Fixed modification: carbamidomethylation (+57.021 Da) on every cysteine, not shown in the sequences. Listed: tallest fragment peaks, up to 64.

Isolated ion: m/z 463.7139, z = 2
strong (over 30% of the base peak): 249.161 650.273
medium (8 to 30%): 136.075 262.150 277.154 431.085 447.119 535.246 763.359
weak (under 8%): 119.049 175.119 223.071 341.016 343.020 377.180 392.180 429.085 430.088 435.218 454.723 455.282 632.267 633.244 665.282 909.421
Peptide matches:
1) YIDASDSR, probability 0.99
Molecular formula: C38H59N11O16 | Calculated mass: 925.4141 Da | Matched intensity: 79% | Cleavages seen: 6 of 7 | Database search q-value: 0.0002 | Order not shown by the fragments: A4-S5
Peak assignments:
136.075  Imm-Y
175.119  y1
249.161  a2
262.150  y2
277.154  b2
377.180  y3
392.180  b3
535.246  y5
632.267  y6-H2O
633.244  y6-NH3
650.273  y6
665.282  b6
763.359  y7

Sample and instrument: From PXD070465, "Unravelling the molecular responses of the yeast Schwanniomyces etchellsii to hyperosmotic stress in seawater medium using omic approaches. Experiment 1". Experimental condition: organism: Schwanniomyces etchellsii; strain: CECT 11406; material: yeast cells. The digesting enzyme was trypsin. Acquired on TripleTOF 6600+.